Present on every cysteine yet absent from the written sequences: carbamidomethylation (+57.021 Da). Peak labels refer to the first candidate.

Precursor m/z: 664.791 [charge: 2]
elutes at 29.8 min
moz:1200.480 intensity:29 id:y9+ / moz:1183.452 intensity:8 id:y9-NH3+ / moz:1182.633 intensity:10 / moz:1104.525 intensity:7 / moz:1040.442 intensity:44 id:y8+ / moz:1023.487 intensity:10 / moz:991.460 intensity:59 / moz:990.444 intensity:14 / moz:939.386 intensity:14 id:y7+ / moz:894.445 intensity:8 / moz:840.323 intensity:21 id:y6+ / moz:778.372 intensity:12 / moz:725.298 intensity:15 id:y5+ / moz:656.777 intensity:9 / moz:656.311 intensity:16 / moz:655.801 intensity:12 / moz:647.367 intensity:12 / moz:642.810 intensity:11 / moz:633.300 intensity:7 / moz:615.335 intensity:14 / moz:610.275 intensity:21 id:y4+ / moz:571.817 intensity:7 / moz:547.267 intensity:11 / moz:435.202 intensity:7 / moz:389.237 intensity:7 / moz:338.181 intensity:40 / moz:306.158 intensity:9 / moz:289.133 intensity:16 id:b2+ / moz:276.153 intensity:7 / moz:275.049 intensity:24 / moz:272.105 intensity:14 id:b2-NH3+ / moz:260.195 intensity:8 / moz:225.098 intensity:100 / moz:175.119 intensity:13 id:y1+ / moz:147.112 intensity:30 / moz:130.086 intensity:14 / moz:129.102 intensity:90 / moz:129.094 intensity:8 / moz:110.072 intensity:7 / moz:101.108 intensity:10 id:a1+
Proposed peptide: KCTVDDFCQR
Estimated probability: 0.99
Calculated mass: 1327.5649 Da; Share of listed intensity explained: 27%; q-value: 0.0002; Order not fixed by the main ion series: F7-Q9

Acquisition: The biological source of the sample is Marchantia polymorpha. Experimental condition: run type: fraction series; material: thallus with rhizoids; pooled conditions: Tak-1, Tak-2, Mpfer-1, Mpmri-1; extract: strong cation exchange fractionation; fraction: SCX fraction 8. Proteolytic enzyme: trypsin. These are HCD spectra acquired on Q Exactive Plus.